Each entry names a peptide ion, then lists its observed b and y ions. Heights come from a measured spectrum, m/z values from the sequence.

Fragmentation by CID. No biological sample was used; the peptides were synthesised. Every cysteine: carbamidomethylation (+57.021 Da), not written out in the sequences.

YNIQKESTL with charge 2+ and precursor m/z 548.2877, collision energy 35
233.150   23 <y2>
278.114   75 <b2>
289.163   2 <y5²⁺>
320.182   2 <y3>
353.193   3 <y6²⁺>
388.701   1 <b6²⁺>
391.198   26 <b3>
409.735   7 <y7²⁺>
432.217   8 <b7²⁺>
449.224   11 <y4>
482.740   100 <b8²⁺>
519.256   30 <b4>
577.319   33 <y5>
647.351   3 <b5>
705.378   45 <y6>
776.394   13 <b6>
818.462   67 <y7>
863.426   30 <b7>
932.505   6 <y8>
964.473   11 <b8>

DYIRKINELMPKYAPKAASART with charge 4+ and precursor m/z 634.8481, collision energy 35
226.131   14 <b5³⁺>
235.473   2 <y7³⁺>
253.140   1 <y5²⁺>
274.645   3 <b4²⁺>
276.167   1 <y2>
279.098   11 <b2>
288.659   1 <y6²⁺>
291.503   1 <y9³⁺>
338.692   1 <b5²⁺>
347.204   4 <y3>
352.706   5 <y7²⁺>
382.549   1 <b9³⁺>
388.556   1 <y11³⁺>
392.182   5 <b3>
395.235   6 <b6²⁺>
401.233   22 <y8²⁺>
426.229   2 <b10³⁺>
434.236   26 <y4>
436.751   6 <y9²⁺>
452.256   5 <b7²⁺>
458.580   2 <b11³⁺>
464.587   5 <y13³⁺>
501.278   2 <b12³⁺>
505.273   50 <y5>
516.777   10 <b8²⁺>
518.283   18 <y10²⁺>
545.296   3 <y15³⁺>
548.283   9 <b4>
555.632   5 <b13³⁺>
573.319   8 <b9²⁺>
576.310   100 <y6>
579.312   18 <b14³⁺>
582.330   28 <y11²⁺>
583.310   14 <y16³⁺>
611.662   6 <b15³⁺>
621.005   13 <y17³⁺>
630.857   1 <y12²⁺>
638.840   10 <b10²⁺>
663.703   8 <y18³⁺>
676.378   12 <b5>
687.366   11 <b11²⁺>
696.377   39 <y13²⁺>
701.719   13 <b18³⁺>
704.405   18 <y7>
715.737   12 <y19³⁺>
730.729   6 <b19³⁺>
751.413   7 <b12²⁺>
752.919   19 <y14²⁺>
753.432   54 <y20³⁺>
754.409   21 <b20³⁺>
789.462   12 <b6>
801.458   64 <y8>
806.442   17 <b21³⁺>
807.786   13 <y21³⁺>
817.440   16 <y15²⁺>
832.945   9 <b13²⁺>
868.464   64 <b14²⁺>
872.495   19 <y9>
874.462   21 <y16²⁺>
903.505   5 <b7>
916.990   4 <b15²⁺>
981.037   5 <b16²⁺>
1016.556   3 <b17²⁺>
1032.547   11 <b8>
1035.558   23 <y10>
1095.591   1 <b19²⁺>
1129.644   1 <y20²⁺>
1145.631   6 <b9>
1163.653   2 <y11>
1211.175   1 <y21²⁺>
1260.706   3 <y12>
1276.672   13 <b10>
1373.725   1 <b11>
1391.746   1 <y13>
1501.820   1 <b12>
1504.830   1 <y14>
1664.883   1 <b13>
1735.920   1 <b14>

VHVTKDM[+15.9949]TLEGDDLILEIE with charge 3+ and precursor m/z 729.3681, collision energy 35
219.129   1 <b4²⁺>
237.135   1 <b2>
261.145   5 <y2>
283.176   1 <b5²⁺>
336.203   1 <b3>
390.187   1 <y3>
414.208   1 <b7²⁺>
437.251   1 <b4>
503.271   4 <y4>
521.273   1 <b9²⁺>
565.346   1 <b5>
585.795   2 <b10²⁺>
614.306   1 <b11²⁺>
616.355   2 <y5>
671.819   3 <b12²⁺>
785.875   3 <b14²⁺>
827.408   1 <b7>
842.417   27 <b15²⁺>
844.466   1 <y7>
875.427   1 <y15²⁺>
898.959   19 <b16²⁺>
925.951   1 <y16²⁺>
928.456   1 <b8>
959.493   1 <y8>
963.480   100 <b17²⁺>
975.485   1 <y17²⁺>
1016.515   1 <y9>
1041.540   1 <b9>
1044.014   1 <y18²⁺>
1145.557   1 <y10>
1170.582   1 <b10>
1227.604   1 <b11>
1258.641   1 <y11>
1359.689   1 <y12>

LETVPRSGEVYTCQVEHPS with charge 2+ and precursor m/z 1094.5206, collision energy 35
340.162   1 <y3>
344.182   1 <b3>
443.250   1 <b4>
469.204   1 <y4>
485.254   1 <b9²⁺>
568.273   1 <y5>
610.274   1 <y10²⁺>
616.320   1 <b11²⁺>
696.331   2 <y6>
696.404   2 <b6>
746.822   1 <y13²⁺>
746.859   1 <b13²⁺>
783.436   1 <b7>
810.888   2 <b14²⁺>
840.457   1 <b8>
856.362   3 <y7>
860.422   3 <b15²⁺>
873.399   9 <y15²⁺>
922.933   5 <y16²⁺>
924.943   3 <b16²⁺>
957.409   4 <y8>
969.500   7 <b9>
973.457   13 <y17²⁺>
993.473   100 <b17²⁺>
1041.999   6 <b18²⁺>
1068.568   7 <b10>
1120.473   3 <y9>
1219.541   2 <y10>
1231.632   10 <b11>
1332.679   5 <b12>
1348.584   1 <y11>
1405.605   1 <y12>
1492.637   4 <y13>
1492.710   4 <b13>
1620.769   4 <b14>
1648.738   1 <y14>
1719.837   10 <b15>
1745.791   2 <y15>
1844.860   1 <y16>
1848.880   24 <b16>
1945.907   1 <y17>
1985.939   3 <b17>

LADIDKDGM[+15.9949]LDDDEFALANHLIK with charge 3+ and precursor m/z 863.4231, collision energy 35
260.197   5 <y2>
300.155   12 <b3>
348.214   3 <y6²⁺>
373.281   9 <y3>
386.198   5 <b7²⁺>
404.756   4 <y7²⁺>
413.239   12 <b4>
440.274   14 <y8²⁺>
488.226   6 <b9²⁺>
510.340   18 <y4>
513.808   11 <y9²⁺>
528.266   15 <b5>
578.330   15 <y10²⁺>
602.282   11 <b11²⁺>
624.383   31 <y5>
656.361   9 <b6>
693.357   20 <y12²⁺>
695.420   95 <y6>
717.309   39 <b13²⁺>
750.870   31 <y13²⁺>
771.388   32 <b7>
781.830   35 <b14²⁺>
807.412   33 <y14²⁺>
808.504   100 <y7>
828.410   22 <b8>
855.364   27 <b15²⁺>
879.541   65 <y8>
880.930   26 <y15²⁺>
890.883   7 <b16²⁺>
909.441   29 <y16²⁺>
947.425   10 <b17²⁺>
966.954   23 <y17²⁺>
975.445   16 <b9>
982.943   9 <b18²⁺>
1026.609   35 <y9>
1031.001   21 <y18²⁺>
1088.515   68 <y19²⁺>
1088.529   68 <b10>
1108.494   28 <b20²⁺>
1155.652   16 <y10>
1165.036   63 <b21²⁺>
1203.556   24 <b11>
1221.578   59 <b22²⁺>
1270.679   10 <y11>
1318.583   8 <b12>
1385.706   8 <y12>
1433.610   12 <b13>
1500.733   3 <y13>
1562.653   10 <b14>
1709.721   3 <b15>
1780.758   1 <b16>
1964.879   2 <b18>

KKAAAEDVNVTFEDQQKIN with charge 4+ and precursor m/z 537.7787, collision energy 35
157.441   1 <b5³⁺>
200.139   1 <b4²⁺>
246.145   5 <y2>
251.653   1 <y4²⁺>
257.197   1 <b2>
300.179   1 <b6²⁺>
315.682   5 <y5²⁺>
328.234   1 <b3>
357.693   3 <b7²⁺>
373.196   7 <y6²⁺>
374.240   17 <y3>
376.540   11 <b11³⁺>
399.271   2 <b4>
407.227   4 <b8²⁺>
425.563   3 <b12³⁺>
437.717   7 <y7²⁺>
464.248   6 <b9²⁺>
468.577   11 <b13³⁺>
470.309   2 <b5>
502.298   29 <y4>
506.919   14 <b14³⁺>
511.251   16 <y8²⁺>
513.783   24 <b10²⁺>
549.606   8 <b15³⁺>
561.775   2 <y9²⁺>
564.306   28 <b11²⁺>
592.292   33 <b16³⁺>
611.309   7 <y10²⁺>
630.357   16 <y5>
637.841   47 <b12²⁺>
668.331   5 <y11²⁺>
702.362   30 <b13²⁺>
714.378   2 <b7>
717.865   3 <y12²⁺>
745.384   11 <y6>
759.875   20 <b14²⁺>
775.378   1 <y13²⁺>
823.905   11 <b15²⁺>
874.427   4 <y7>
875.418   2 <y15²⁺>
887.934   30 <b16²⁺>
927.489   1 <b9>
946.455   1 <y17²⁺>
951.981   100 <b17²⁺>
1008.523   1 <b18²⁺>
1021.495   2 <y8>
1026.558   1 <b10>
1122.543   1 <y9>
1127.605   1 <b11>
1274.674   1 <b12>